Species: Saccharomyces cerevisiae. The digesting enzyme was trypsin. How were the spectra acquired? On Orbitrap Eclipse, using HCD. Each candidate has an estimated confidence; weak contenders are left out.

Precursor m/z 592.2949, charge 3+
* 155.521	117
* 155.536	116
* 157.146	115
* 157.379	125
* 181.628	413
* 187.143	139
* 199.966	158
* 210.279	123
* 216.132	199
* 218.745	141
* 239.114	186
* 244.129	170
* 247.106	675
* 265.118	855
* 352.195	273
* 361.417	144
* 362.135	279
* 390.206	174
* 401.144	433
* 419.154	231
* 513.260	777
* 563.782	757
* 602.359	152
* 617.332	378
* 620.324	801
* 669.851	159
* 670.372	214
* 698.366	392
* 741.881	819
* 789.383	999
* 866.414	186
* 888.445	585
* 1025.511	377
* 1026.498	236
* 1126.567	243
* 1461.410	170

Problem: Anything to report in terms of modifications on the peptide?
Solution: No reportable modification.

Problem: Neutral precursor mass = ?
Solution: The value is 1773.863 Da, the product of (m/z − 1.00728) and 3.

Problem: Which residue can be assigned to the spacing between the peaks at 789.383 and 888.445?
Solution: A gap of 99.062 fits valine (V), residue mass 99.068.

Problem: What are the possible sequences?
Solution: EYSGVITHVGDNLTNR
Assignment confidence: secure, 99%

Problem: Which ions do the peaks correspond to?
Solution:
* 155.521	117 none
* 155.536	116 none
* 157.146	115 none
* 157.379	125 none
* 181.628	413 none
* 187.143	139 none
* 199.966	158 none
* 210.279	123 none
* 216.132	199 none
* 218.745	141 none
* 239.114	186 internal-TH
* 244.129	170 internal-SGV
* 247.106	675 none
* 265.118	855 a2+
* 352.195	273 internal-ITH
* 361.417	144 none
* 362.135	279 b3-H2O+
* 390.206	174 y3+
* 401.144	433 none
* 419.154	231 b4-H2O+
* 513.260	777 y9++
* 563.782	757 y10++
* 602.359	152 none
* 617.332	378 y5+
* 620.324	801 y11++
* 669.851	159 y12++
* 670.372	214 none
* 698.366	392 y13++
* 741.881	819 y14++
* 789.383	999 y7+
* 866.414	186 none
* 888.445	585 y8+
* 1025.511	377 y9+
* 1026.498	236 none
* 1126.567	243 y10+
* 1461.410	170 none